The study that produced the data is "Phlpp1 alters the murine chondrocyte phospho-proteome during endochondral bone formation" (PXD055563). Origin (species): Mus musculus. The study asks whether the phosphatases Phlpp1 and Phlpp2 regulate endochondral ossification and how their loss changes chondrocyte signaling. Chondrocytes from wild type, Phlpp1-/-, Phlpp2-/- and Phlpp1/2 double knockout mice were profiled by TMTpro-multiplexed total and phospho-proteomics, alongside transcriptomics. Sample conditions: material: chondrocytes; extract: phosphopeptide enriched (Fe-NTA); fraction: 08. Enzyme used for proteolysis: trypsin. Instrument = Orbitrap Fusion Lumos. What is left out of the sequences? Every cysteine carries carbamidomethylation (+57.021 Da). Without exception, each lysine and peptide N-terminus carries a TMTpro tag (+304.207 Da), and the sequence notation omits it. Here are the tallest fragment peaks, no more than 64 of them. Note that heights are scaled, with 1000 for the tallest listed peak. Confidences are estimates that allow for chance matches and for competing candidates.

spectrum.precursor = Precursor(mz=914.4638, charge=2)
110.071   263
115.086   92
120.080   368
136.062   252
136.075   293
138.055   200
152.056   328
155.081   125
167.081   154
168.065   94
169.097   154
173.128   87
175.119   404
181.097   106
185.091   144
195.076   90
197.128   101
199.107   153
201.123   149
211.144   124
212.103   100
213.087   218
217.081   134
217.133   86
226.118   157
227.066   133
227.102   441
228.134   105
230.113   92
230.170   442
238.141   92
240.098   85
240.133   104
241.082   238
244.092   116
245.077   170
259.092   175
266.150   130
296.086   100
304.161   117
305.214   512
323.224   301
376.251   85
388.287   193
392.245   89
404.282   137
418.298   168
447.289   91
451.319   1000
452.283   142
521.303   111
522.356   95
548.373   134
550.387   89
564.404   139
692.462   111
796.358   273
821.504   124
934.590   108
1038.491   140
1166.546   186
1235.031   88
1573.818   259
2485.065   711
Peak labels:
| m/z | ion |
|---|---|
| 120.08 | immonium F |
| 305.21 | whole tag |
| 451.32 | y1 |
| 452.28 | b1 |
| 521.30 | b2-H3PO4 |
| 564.40 | y2 |
| 692.46 | y3 |
| 796.36 | b4-H3PO4 |
| 821.50 | y4 |
| 934.59 | y5 |
| 1038.49 | b6-H3PO4 |
| 1166.55 | b7-H3PO4 |
Call: FS[Phospho]CDIEQLK, 99%
Molecular formula: C65[13C]14H129N14[15N]4O26PS; Cleavages seen: 6 of 8; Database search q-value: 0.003; Source protein: SPATS2-like protein (Spats2l, Q91WJ7); Residues: 337-345; Taxon: Mus musculus; Precursor neutral mass: 1826.913 Da; Order not fixed by the main ion series: S2-D4